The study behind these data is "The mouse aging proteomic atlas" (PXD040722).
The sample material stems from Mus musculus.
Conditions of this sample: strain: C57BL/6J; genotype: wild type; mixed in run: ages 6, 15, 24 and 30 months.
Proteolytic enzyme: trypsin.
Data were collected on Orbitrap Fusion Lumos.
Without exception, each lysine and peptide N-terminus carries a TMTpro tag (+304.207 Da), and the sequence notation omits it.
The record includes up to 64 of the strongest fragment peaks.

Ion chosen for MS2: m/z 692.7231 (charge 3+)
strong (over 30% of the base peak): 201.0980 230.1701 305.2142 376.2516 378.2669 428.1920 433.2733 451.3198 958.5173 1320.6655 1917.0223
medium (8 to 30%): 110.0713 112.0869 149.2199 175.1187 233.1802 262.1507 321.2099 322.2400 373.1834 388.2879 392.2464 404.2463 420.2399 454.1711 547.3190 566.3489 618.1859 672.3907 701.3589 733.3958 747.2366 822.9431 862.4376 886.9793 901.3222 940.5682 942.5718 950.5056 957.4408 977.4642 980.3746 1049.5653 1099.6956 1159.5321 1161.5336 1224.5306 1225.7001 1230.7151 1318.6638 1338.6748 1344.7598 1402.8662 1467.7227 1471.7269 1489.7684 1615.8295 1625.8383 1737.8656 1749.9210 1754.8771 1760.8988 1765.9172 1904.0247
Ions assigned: [(451.3198, "y1"), (433.2733, "b1"), (305.2142, "whole tag"), (977.4642, "b5"), (1099.6956, "y4"), (547.3190, "b2"), (862.4376, "b4"), (733.3958, "b3"), (1625.8383, "b8"), (566.3489, "y2"), (672.3907, "y6(2+)")]
Peptide matches: {"QNWEDTKDK": "high"}
Calculated mass: 2075.1469 Da
Precursor error: +0.3 ppm
Explained intensity: 18%
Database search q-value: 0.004
Order not shown by the fragments: T6-K7